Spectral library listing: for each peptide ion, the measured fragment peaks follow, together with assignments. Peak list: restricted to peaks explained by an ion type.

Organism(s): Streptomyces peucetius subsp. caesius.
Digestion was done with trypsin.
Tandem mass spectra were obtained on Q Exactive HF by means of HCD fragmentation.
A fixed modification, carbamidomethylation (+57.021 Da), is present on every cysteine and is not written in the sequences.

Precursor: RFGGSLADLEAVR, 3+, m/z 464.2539
102.055|224 "imm E"
120.081|321 "imm F"
158.092|170 "y1-NH3"
175.119|999 "y1"
345.225|327 "y3"
474.268|434 "y4"
477.258|121 "a5"
487.243|141 "b5-H2O"
505.252|359 "b5"
587.352|236 "y5"
590.341|314 "a6"
618.339|326 "b6"
689.377|100 "b7"
702.376|309 "y6"
773.418|98 "y7"
804.401|450 "b8"
Probability: 99%

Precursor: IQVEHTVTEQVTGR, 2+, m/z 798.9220
110.072|207 "imm H"
158.093|51 "y1-NH3"
175.119|85 "y1"
214.155|44 "a2"
221.105|39 "HT-H2O internal"
225.124|185 "b2-NH3"
232.141|77 "y2"
239.113|111 "HT internal"
242.150|999 "b2"
249.098|55 "EH-H2O internal"
267.108|89 "EH internal"
316.162|43 "y3-NH3"
333.189|95 "y3"
339.166|39 "QVE-H2O internal"
341.218|223 "b3"
357.177|71 "QVE internal"
366.178|92 "VEH internal"
432.257|75 "y4"
470.263|62 "b4"
555.290|294 "y10-H2O++"
560.318|152 "y5"
564.294|245 "y10++"
579.324|87 "a5"
607.325|107 "b5"
619.812|60 "y11-H2O++"
628.815|39 "y11++"
669.346|95 "y12-H2O++"
678.350|145 "y12++"
689.359|119 "y6"
708.368|122 "b6"
733.370|121 "y13-H2O++"
733.867|185 "y13-NH3++"
742.378|81 "y13++"
789.425|57 "b7-H2O"
789.919|182 "precursor-H2O++"
790.409|649 "y7"
807.436|39 "b7"
889.474|447 "y8"
972.508|58 "y9-H2O"
990.522|779 "y9"
1109.567|62 "y10-H2O"
1110.557|45 "y10-NH3"
1127.583|559 "y10"
1238.612|96 "y11-H2O"
1239.598|36 "y11-NH3"
1256.624|421 "y11"
1355.696|348 "y12"
Probability: 99%

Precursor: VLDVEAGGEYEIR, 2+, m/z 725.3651
112.087|33 "imm R-NH3"
136.076|85 "imm Y"
158.092|45 "y1-NH3"
175.119|340 "y1"
185.165|127 "a2"
187.108|69 "DV-CO internal"
201.123|53 "LD-CO internal"
213.160|88 "b2"
215.102|28 "DV internal"
229.118|50 "LD internal"
271.177|53 "y2-NH3"
288.203|999 "y2"
328.187|172 "b3"
580.307|38 "y4"
823.395|126 "y7"
894.433|167 "y8"
1023.476|139 "y9"
Probability: 99%